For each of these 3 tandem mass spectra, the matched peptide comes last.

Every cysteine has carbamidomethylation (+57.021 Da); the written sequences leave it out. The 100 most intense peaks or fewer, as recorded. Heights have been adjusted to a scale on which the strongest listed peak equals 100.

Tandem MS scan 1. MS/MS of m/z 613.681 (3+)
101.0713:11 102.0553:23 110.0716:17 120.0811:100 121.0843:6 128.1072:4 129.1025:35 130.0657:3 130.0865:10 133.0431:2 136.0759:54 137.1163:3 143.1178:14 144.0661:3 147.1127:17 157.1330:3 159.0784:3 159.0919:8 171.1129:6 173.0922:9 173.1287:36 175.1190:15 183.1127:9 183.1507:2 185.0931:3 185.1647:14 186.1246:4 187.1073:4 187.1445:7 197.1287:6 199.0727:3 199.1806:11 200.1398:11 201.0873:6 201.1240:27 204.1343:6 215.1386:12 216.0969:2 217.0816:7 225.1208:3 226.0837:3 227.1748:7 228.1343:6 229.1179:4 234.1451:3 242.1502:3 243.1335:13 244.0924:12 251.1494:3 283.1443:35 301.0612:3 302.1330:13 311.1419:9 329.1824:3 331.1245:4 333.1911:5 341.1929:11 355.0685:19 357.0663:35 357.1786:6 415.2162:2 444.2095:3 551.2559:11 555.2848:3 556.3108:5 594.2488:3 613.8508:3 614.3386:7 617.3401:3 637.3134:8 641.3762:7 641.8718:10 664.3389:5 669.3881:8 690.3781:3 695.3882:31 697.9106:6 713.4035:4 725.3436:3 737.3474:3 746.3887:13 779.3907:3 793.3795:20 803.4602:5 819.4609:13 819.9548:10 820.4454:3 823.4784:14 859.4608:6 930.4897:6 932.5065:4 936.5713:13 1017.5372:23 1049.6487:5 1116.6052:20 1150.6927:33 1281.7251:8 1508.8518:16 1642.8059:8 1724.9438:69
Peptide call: ISENLMTIIKPYFLR with an M+1 precursor [confident]
Chemical formula: C86H140N20O22S | Bonds covered: 11 of 14 | Source protein: DNA excision repair protein ERCC-6-like (ERCC6L, A0A8V0YRH6) | Residues: 306-320 | Precursor neutral mass: 1838.021 Da (M+1 peak)
Interpreted peaks:
mz,ion
102.0553,imm E
120.0811,imm F
121.0843,imm F 13C
136.0759,imm Y
173.1287,a2
175.1190,y1
183.1127,b2-H2O
187.1445,int. TI-CO
197.1287,int. TI-H2O
199.0727,int. SE-H2O
199.1806,int. II-CO
200.1398,int. NL-CO
201.1240,b2
215.1386,int. TI
216.0969,int. EN-CO
217.0816,int. SE
226.0837,int. EN-H2O
227.1748,int. II
228.1343,int. NL
244.0924,int. EN
283.1443,int. YF-CO
311.1419,int. YF
331.1245,int. SEN
357.1786,int. ENL
444.2095,b4
641.3762,y10++
641.8718,y10++ 13C
695.3882,y5
697.9106,y11++
819.4609,y13++
823.4784,y6
936.5713,y7
1049.6487,y8
1150.6927,y9
1281.7251,y10
1508.8518,y12
1724.9438,y14

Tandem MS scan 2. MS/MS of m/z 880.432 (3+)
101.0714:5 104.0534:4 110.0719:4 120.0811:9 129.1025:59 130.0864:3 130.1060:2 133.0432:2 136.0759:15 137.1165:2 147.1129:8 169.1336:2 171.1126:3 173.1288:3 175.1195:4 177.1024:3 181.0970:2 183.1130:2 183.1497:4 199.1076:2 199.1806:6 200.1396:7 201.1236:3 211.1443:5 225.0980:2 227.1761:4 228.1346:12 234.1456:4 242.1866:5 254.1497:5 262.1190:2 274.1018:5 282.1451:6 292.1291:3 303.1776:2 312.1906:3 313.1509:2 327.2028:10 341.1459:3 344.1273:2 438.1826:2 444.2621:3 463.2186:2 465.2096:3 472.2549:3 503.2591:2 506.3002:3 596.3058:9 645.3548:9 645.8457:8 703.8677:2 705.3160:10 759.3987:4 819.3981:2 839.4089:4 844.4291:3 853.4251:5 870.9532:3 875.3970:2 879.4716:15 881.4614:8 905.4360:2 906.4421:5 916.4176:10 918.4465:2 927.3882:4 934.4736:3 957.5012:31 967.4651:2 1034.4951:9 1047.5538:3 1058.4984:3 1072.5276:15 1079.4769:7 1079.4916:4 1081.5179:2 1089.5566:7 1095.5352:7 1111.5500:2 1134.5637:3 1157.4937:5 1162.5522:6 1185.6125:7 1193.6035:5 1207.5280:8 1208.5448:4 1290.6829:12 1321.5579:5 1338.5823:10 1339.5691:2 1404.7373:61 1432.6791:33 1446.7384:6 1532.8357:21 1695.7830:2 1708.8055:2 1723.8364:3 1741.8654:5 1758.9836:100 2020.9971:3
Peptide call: TPYTPNNQYQMLLDPTNPTAGTAK with an M+3 precursor [confident]
Chemical formula: C115H178N30O39S | Bonds covered: 12 of 23 | Source protein: Zinc finger MYND-type containing 8 (ZMYND8, A0A8V1A2C7) | Residues: 394-417 | Precursor neutral mass: 2638.274 Da (M+3 peak)
Interpreted peaks:
mz,ion
101.0714,imm Q
104.0534,imm M
129.1025,y1-H2O
130.0864,y1-NH3
130.1060,y1-H2O 13C
136.0759,imm Y
147.1129,y1
171.1126,a2
181.0970,b2-H2O
199.1076,b2
200.1396,y2-H2O
201.1236,y2-NH3
313.1509,int. TPN
463.2186,b4
645.3548,y7
759.3987,y8
916.4176,b8
957.5012,y10
1072.5276,y11
1079.4769,b9
1185.6125,y12
1207.5280,b10
1321.5579,b11-NH3
1338.5823,b11

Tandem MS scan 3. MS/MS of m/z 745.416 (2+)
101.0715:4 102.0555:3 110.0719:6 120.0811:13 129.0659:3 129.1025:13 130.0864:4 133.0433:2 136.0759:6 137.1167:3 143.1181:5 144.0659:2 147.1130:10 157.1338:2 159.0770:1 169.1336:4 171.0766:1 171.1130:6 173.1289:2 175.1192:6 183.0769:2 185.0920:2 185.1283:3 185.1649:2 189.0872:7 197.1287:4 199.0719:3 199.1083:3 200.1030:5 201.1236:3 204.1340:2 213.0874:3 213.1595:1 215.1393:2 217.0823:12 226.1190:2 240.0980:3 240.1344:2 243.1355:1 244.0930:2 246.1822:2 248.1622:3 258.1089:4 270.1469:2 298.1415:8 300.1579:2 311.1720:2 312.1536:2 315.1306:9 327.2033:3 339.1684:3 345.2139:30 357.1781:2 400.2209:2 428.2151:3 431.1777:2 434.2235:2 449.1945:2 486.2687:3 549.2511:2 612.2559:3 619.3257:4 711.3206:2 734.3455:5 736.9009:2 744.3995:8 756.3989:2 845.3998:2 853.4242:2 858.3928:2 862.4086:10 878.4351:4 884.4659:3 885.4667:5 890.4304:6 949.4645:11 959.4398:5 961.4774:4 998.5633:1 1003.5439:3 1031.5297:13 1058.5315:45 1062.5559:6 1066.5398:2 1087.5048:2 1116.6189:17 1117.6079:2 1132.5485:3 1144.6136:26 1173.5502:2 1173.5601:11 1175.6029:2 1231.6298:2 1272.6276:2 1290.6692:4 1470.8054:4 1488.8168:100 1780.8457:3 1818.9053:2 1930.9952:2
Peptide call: TRLDNGVAGFIPTK with an M+1 precursor [probable]
Chemical formula: C66H109N19O20 | Bonds covered: 7 of 13 | Source protein: Transcription elongation factor SPT6 (SUPT6H, A0A8V1AIS5) | Residues: 1242-1255 | Precursor neutral mass: 1488.817 Da (M+1 peak)
Interpreted peaks:
mz,ion
120.0811,imm F
129.1025,y1-H2O
130.0864,y1-NH3
147.1130,y1
248.1622,y2
327.2033,y3-H2O
345.2139,y3
434.2235,b9-NH3++
486.2687,b4
756.3989,b7
884.4659,b9
885.4667,b9 13C
1031.5297,b10
1116.6189,a11
1144.6136,b11
1488.8168,p

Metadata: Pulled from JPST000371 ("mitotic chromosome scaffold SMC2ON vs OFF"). The sample derives from Gallus gallus. Mitotic chromosome scaffolds isolated from SILAC-labelled cells with SMC2 on or off, mixed, digested and analysed by LC-MS/MS with HCD on an LTQ Orbitrap Velos. Protease: trypsin. MS used: LTQ Orbitrap Velos.